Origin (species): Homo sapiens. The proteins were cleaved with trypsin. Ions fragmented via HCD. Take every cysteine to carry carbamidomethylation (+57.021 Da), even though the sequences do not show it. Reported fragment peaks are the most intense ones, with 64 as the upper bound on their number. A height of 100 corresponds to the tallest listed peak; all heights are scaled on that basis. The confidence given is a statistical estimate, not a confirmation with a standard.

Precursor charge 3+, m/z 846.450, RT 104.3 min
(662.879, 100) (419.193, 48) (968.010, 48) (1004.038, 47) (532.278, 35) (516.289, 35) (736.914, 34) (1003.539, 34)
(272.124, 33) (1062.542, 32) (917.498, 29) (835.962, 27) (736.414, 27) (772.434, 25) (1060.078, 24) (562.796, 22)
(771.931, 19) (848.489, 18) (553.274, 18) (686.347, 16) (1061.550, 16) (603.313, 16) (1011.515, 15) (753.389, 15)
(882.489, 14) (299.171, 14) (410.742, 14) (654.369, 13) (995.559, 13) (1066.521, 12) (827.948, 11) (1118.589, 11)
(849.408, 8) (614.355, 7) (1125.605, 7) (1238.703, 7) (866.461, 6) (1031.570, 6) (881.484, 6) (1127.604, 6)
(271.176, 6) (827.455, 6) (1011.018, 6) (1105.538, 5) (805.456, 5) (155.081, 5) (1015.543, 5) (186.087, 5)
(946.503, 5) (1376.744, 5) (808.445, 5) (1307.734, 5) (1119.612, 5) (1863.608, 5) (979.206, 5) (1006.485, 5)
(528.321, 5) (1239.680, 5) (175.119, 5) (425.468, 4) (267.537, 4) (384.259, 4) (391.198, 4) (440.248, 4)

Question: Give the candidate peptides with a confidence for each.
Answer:
  (carb)-DLFIATYQAFPPVPNPPRPPTR (99%)

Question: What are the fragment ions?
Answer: y1 175.119, b2 272.124, a3 391.198, y7(2+) 410.742, b3 419.193, y9(2+) 516.289, b4 532.278, b5 603.313, y11(2+) 614.355, y12-17(2+) 654.369, y12(2+) 662.879, b6-18 686.347, y13(2+) 736.414, y13(2+) M+1 736.914, y14(2+) 771.931, y14(2+) M+1 772.434, y15-17(2+) 827.455, y15(2+) 835.962, b7-18 849.408, y16(2+) 917.498, y17(2+) 968.010, y18(2+) 1003.539, y18(2+) M+1 1004.038, y9 1031.570, y19(2+) 1060.078, b9 1066.521, y12-17 1307.734

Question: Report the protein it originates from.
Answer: Beta-arrestin-2 (ARRB2, P32121), residues 79 to 100.

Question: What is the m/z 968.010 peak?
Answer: Ion: y17(2+). m/z: 968.010. Corresponds to the last 17 residues (TYQAFPPVPNPPRPPTR), charge 2+.